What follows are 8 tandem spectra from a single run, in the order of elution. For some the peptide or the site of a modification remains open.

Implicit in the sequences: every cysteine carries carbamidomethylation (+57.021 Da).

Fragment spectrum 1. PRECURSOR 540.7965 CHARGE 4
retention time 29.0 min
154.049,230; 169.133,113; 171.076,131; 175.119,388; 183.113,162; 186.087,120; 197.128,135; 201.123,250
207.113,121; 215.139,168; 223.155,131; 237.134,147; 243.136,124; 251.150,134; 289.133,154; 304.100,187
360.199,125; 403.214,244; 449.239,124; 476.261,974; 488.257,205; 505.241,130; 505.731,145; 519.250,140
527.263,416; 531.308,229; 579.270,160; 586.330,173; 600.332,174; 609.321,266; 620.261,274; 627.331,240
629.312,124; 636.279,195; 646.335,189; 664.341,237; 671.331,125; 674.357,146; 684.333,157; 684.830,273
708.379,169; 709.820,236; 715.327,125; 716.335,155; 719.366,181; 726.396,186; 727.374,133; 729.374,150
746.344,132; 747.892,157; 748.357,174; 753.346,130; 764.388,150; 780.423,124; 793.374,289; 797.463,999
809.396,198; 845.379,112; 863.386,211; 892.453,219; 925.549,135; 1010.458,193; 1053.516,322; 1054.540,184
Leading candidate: LNKFESLELCKPVLQQGR picked at isotope +1 (0.65)
Fragment annotation: 797.463 [y7]; 175.119 [y1]; 488.257 [y4]; 719.366 [b6]; 925.549 [y8]; 360.199 [y3]

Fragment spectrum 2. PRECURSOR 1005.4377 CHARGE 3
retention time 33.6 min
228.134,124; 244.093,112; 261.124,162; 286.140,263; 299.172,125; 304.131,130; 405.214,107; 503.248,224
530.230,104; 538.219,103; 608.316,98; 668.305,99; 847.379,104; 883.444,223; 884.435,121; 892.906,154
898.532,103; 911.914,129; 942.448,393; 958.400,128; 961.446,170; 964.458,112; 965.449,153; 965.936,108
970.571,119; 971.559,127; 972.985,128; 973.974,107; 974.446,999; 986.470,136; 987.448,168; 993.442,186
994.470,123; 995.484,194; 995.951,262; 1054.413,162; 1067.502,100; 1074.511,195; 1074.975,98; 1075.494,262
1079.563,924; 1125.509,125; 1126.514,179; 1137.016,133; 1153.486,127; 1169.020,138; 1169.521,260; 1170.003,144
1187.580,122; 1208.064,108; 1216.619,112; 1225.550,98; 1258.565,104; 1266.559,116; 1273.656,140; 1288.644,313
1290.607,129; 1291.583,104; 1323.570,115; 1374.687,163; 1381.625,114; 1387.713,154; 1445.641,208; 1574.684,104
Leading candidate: IGDFN[Deamidated]ESTYYM[Oxidation]EGDTGHPVFQTQFGR picked at isotope +1 (0.60); IGDFNESTYYM[Oxidation]EGDTGHPVFQTQFGR picked at isotope +2 (0.25)
Fragment annotation (first sequence): 1079.563 [y9]; 286.140 [b3]; 1169.521 [y20^2 iso1]; 883.444 [y7]; 993.442 [y17^2]; 961.446 [y17-CH4SO^2]; 1374.687 [y12]; 1273.656 [y11]; 1169.020 [y20^2]; 1137.016 [y20-CH4SO^2]; 911.914 [y16^2]; 1125.509 [y19^2]; 1216.619 [y10]; 530.230 [b5-H2O]; 1074.975 [y18^2]; 608.316 [y5]

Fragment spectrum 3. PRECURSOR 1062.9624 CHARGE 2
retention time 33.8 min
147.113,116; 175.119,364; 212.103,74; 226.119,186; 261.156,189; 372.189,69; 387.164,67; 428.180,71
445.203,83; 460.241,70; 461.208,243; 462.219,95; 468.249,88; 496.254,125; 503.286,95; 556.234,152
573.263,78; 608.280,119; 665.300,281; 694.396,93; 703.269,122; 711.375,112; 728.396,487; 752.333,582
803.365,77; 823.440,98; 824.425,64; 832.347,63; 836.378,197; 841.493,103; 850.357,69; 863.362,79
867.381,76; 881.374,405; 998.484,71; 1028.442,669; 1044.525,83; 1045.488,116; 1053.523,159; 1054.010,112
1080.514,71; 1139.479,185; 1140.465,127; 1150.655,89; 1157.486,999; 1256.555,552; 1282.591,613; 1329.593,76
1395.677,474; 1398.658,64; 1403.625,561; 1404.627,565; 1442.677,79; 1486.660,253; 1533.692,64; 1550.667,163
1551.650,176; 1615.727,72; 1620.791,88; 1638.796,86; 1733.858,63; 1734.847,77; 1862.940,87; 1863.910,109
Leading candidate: VSSGNQM[Oxidation]FVEFESGFGNDR picked at isotope +2 (0.99)
Fragment annotation: 1157.486 [y10]; 1028.442 [y9]; 752.333 [y7]; 1404.627 [y12 iso1]; 1403.625 [y12]; 1256.555 [y11]; 881.374 [y8]; 175.119 [y1]; 665.300 [y6]; 1486.660 [y13-CH4SO]; 461.208 [y4]; 1139.479 [y10-H2O]; 1550.667 [y13]; 556.234 [b6-NH3]; 1140.465 [y10-NH3]; 703.269 [b7-NH3]; 608.280 [y5]; 445.203 [b5]; 863.362 [y8-H2O]; 573.263 [b6]; 803.365 [b8-CH4SO]; 428.180 [b5-NH3]; 387.164 [y3-NH3]

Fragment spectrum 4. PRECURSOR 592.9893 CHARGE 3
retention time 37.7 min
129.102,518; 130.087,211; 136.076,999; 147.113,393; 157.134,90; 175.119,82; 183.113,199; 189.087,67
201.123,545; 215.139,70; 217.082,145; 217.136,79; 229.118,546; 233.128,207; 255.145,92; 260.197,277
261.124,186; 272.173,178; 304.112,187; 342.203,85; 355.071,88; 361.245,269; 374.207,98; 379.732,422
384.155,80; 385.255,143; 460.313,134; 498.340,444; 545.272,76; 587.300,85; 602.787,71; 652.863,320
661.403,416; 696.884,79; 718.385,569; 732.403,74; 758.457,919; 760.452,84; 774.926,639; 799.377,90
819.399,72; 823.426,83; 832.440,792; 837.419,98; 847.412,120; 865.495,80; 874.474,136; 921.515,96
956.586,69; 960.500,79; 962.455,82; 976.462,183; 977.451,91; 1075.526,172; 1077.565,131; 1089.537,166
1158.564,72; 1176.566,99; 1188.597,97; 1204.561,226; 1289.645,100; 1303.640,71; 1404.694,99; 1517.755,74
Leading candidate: EKYGYLTYPYLIPR picked at isotope +1 (0.99)
Fragment annotation: 136.076 [immonium Y]; 758.457 [y6]; 498.340 [y4]; 379.732 [y6^2]; 661.403 [y5]; 272.173 [y2]; 385.255 [y3]; 837.419 [b7-H2O]; 374.207 [int. PYL]; 921.515 [y7]; 255.145 [y2-NH3]; 175.119 [y1]; 384.155 [int. YGY]

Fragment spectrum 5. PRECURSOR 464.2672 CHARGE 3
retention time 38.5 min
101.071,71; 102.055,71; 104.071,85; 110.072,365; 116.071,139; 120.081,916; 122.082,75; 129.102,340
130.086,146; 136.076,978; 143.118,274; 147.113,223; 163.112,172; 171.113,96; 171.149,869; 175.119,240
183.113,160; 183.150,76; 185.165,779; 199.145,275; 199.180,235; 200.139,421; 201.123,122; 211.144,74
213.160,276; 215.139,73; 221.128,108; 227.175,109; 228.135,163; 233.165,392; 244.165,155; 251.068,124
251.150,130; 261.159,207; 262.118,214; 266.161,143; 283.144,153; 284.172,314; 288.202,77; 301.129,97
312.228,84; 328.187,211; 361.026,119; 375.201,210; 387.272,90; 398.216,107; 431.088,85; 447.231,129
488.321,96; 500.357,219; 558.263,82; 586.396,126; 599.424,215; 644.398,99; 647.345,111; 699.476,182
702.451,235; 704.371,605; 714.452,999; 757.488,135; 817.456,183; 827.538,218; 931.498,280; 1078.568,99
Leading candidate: VVLFNIGSIYHK picked at isotope +1 (0.99)
Fragment annotation: 136.076 [immonium Y]; 120.081 [immonium F]; 171.149 [a2]; 704.371 [y6]; 110.072 [immonium H]; 129.102 [y1-H2O]; 284.172 [y2]; 931.498 [y8]; 199.145 [b2]; 147.113 [y1]; 375.201 [int. LFN]; 817.456 [y7]; 130.086 [y1-NH3]; 266.161 [y2-H2O]; 447.231 [y3]; 647.345 [y5]; 1078.568 [y9]; 312.228 [b3]

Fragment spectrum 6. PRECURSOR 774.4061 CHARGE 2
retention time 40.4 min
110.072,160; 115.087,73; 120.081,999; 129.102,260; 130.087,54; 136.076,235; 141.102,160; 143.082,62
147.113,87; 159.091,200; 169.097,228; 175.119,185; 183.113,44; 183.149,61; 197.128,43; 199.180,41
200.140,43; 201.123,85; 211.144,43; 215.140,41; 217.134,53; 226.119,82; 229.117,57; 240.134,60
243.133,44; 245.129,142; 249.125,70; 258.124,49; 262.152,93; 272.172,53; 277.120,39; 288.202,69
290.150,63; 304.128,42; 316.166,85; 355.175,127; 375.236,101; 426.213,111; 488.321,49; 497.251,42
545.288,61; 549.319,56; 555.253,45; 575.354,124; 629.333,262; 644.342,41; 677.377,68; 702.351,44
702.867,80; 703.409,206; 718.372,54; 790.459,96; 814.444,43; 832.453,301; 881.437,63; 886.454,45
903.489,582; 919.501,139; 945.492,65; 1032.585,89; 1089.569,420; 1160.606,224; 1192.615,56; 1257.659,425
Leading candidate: AAFPAWAEQSILSR picked at isotope +1 (0.99)
Fragment annotation: 120.081 [immonium F]; 903.489 [y8]; 1257.659 [y11]; 1089.569 [y9]; 832.453 [y7]; 629.333 [y11^2]; 169.097 [int. PA]; 1160.606 [y10]; 703.409 [y6]; 159.091 [immonium W]; 175.119 [y1]; 141.102 [int. PA-CO]; 245.129 [int. FP]; 355.175 [int. PAW]; 575.354 [y5]; 426.213 [int. PAWA]; 375.236 [y3]; 262.152 [y2]; 201.123 [int. SI]; 316.166 [int. AFP]; 702.867 [y12^2]; 115.087 [a2]; 290.150 [b3]; 143.082 [b2]; 545.288 [y9^2]; 217.134 [int. FP-CO]; 488.321 [y4]; 258.124 [int. AW]; 555.253 [int. PAWAE]; 183.113 [int. SI-H2O]; 814.444 [y7-H2O]

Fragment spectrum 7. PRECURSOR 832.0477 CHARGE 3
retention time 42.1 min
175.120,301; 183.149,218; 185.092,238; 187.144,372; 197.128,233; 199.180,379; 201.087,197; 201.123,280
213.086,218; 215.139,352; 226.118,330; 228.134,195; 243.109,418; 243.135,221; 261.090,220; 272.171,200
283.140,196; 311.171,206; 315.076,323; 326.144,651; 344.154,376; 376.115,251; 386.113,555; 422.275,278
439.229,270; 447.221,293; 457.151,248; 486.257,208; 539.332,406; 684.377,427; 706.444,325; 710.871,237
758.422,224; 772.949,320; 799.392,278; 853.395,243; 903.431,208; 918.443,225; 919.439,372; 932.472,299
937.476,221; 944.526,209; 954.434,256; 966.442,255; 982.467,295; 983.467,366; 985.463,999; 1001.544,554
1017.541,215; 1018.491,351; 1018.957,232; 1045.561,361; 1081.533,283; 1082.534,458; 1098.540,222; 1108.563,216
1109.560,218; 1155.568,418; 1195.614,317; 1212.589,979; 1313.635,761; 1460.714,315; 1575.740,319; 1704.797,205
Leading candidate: GGQTIEAMEDFTGGLGEDFDFKK picked at isotope +2 (0.99)
Fragment annotation: 985.463 [y8]; 1212.589 [y11]; 1313.635 [y12]; 326.144 [b4-H2O]; 1082.534 [y9-NH3 iso1]; 684.377 [y5]; 1155.568 [y10]; 243.109 [b3]; 344.154 [b4]; 1575.740 [y14]; 1460.714 [y13]; 1081.533 [y9-NH3]; 422.275 [y3]; 799.392 [y6]; 439.229 [b5-H2O]; 376.115 [int. MED]; 1098.540 [y9]; 1704.797 [y15]; 228.134 [int. GGL]

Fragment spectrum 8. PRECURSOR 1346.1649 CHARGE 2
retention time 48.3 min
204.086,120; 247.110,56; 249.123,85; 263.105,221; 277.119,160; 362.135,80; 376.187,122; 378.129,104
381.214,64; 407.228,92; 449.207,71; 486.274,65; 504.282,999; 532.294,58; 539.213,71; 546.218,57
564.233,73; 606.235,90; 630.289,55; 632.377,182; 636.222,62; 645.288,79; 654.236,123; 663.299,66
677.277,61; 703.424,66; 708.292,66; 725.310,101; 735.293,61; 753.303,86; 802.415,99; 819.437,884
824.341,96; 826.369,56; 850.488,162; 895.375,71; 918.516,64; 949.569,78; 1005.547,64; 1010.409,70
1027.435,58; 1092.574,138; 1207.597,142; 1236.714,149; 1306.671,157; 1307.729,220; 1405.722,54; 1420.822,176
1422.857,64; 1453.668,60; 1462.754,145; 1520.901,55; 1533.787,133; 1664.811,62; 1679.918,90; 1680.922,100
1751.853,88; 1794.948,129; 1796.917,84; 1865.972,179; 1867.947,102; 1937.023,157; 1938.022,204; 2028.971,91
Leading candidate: FEFDDVAADCVLASTVVFAKPPYK picked at isotope +2 (0.99)
Fragment annotation: 504.282 [y4]; 263.105 [int. FD]; 1307.729 [y12]; 1938.022 [y18 iso1]; 632.377 [y5]; 1865.972 [y17]; 1420.822 [y13]; 850.488 [y7]; 277.119 [b2]; 1937.023 [y18]; 1236.714 [y11]; 1794.948 [y16]; 654.236 [b5]; 378.129 [int. FDD]; 725.310 [a6]; 1680.922 [y15 iso1]; 824.341 [b7]; 407.228 [y3]; 1679.918 [y15]; 753.303 [b6]; 249.123 [a2]; 949.569 [y8]; 539.213 [b4]; 895.375 [b8]; 1010.409 [b9]; 703.424 [y6]; 486.274 [y4-H2O]; 636.222 [b5-H2O]; 735.293 [b6-H2O]

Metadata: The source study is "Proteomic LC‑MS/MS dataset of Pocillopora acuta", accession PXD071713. In terms of species, the sample is from Pocillopora acuta. Recorded for this sample: material: whole larvae (pool of 10); time: stage 4 settler. Digestion was done with trypsin. Precursors were fragmented using HCD; instrument: Q Exactive HF.